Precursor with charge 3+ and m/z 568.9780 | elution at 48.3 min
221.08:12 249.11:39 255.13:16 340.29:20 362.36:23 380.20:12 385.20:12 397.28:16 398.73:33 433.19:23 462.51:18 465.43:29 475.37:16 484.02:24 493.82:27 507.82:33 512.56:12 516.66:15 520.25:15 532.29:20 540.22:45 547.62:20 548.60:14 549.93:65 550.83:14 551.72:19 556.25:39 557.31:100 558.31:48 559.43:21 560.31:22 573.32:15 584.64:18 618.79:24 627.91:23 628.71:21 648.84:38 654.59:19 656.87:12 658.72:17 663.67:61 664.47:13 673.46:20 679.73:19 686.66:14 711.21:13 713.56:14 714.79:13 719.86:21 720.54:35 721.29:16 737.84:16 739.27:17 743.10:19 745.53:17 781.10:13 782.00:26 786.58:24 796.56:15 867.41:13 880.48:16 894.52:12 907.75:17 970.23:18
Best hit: EHLASMIHLTPTQVK
Posterior probability: 0.99
Calculated monoisotopic mass: 1703.9029 Da
Matched intensity: 21%
Backbone bonds with an ion: 8 of 14
Stretches of unproven order: E1-H2, M6-I7, T10-P11, T12-K15
Peak assignments:
b2-H2O 249.11
b3 380.20
b4-H2O 433.19
y8 2+ 462.51
y4 475.37
b9-H2O 2+ 507.82
y10 2+ 584.64
y11 2+ 627.91
y12 2+ 663.67
y6 673.46
y13 2+ 719.86
y7 786.58

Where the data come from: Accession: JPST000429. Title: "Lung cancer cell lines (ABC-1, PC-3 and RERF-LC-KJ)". Sample from Homo sapiens. Recorded for this sample: strain: ABC-1; material: cells; health: lung adenocarcinoma. The sample was digested using trypsin. For these measurements the instrument was LTQ Orbitrap and fragmentation was done by CID. The fragment scans are low resolution (about ±0.5 m/z).